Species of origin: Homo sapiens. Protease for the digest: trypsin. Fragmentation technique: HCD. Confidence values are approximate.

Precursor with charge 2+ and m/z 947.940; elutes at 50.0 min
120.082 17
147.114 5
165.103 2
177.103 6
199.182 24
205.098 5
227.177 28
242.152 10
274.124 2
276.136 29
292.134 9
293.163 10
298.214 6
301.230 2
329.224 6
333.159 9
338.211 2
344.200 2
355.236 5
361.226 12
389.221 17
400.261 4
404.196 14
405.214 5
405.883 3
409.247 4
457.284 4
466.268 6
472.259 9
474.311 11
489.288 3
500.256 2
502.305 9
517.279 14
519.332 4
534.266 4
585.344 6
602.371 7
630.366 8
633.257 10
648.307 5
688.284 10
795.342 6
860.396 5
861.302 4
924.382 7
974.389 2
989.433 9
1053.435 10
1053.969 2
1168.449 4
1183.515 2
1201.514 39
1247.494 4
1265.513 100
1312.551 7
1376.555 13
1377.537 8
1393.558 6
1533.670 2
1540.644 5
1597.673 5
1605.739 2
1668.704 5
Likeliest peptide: ILAGFQPDEEMN[Deamidated]EIC[Carbamidomethyl]K, probability 99%
Modifications: deamidation on N12 and carbamidomethylation on C15
Molecular formula: C81H127N19O29S2
Matched intensity: 66%
Bond coverage: 10 of 15
Protein: Breast cancer anti-estrogen resistance protein 3 (BCAR3, O75815)
Location: 764-779
Species: Homo sapiens
Observed mass: 1893.865 Da
Order taken from the database: M11-C15
Peak labels: 1265.51 (y10), 276.14 (internal-FQ), 227.18 (b2), 199.18 (a2), 120.08 (imm. F), 389.22 (internal-LAGF), 404.20 (internal-AGFQ), 1376.56 (y11-17), 474.31 (a5), 633.26 (y10^2), 242.15 (internal-LAG), 688.28 (y11-18^2), 1053.44 (y8), 502.31 (b5), 333.16 (internal-GFQ), 630.37 (b6), 924.38 (y7), 602.37 (a6), 1393.56 (y11), 795.34 (y6), 177.10 (internal-GF-28), 298.21 (b3), 355.24 (b4), 147.11 (y1), 1540.64 (y12), 1668.70 (y14), 1597.67 (y13), 205.10 (internal-GF), 1168.45 (y9), 1247.49 (y10-18), 274.12 (internal-IC[Carbamidomethyl])